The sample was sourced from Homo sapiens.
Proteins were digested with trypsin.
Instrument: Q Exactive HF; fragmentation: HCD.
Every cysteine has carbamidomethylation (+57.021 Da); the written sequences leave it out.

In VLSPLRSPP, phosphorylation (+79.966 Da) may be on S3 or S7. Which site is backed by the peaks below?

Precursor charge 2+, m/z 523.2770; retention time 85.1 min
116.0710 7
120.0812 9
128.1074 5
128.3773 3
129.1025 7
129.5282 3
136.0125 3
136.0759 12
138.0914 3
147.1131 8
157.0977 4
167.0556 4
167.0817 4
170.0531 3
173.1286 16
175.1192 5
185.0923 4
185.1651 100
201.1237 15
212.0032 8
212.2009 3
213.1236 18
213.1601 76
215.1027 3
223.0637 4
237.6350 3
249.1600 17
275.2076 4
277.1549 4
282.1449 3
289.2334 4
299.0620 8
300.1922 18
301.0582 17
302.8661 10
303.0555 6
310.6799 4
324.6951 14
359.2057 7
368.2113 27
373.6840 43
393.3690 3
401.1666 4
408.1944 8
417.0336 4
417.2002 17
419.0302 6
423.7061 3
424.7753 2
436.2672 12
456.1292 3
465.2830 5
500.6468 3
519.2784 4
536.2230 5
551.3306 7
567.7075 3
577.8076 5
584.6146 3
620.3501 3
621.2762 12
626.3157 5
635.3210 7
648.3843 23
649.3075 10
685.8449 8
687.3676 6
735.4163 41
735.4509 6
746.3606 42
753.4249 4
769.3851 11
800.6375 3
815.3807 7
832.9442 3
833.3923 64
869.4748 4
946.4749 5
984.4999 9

The signal assigned to b3 at 300.1922, y6²⁺ at 373.6840 and y6 at 746.3606 is compatible with S7 and not with S3. It is on S7, making the peptide VLSPLRS(+79.97)PP.

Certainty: 99%
Fragment ions:
y1: 116.0710
y2: 213.1236
y4: 536.2230
y5: 649.3075
y6: 746.3606
y6²⁺: 373.6840
y7: 833.3923
y7²⁺: 417.2002
y8: 946.4749
b2: 213.1601
b3: 300.1922
y3-H3PO4: 282.1449
y5-H3PO4: 551.3306
y6-H3PO4: 648.3843
y6-H3PO4²⁺: 324.6951
y7-H3PO4: 735.4163
y7-H2O: 815.3807
y7-H3PO4²⁺: 368.2113
y7-H2O²⁺: 408.1944
b7-H3PO4: 735.4509
a2: 185.1651
int. SP-CO: 157.0977
int. SP-H2O: 167.0817
int. LS-CO: 173.1286
int. SP: 185.0923
int. LS: 201.1237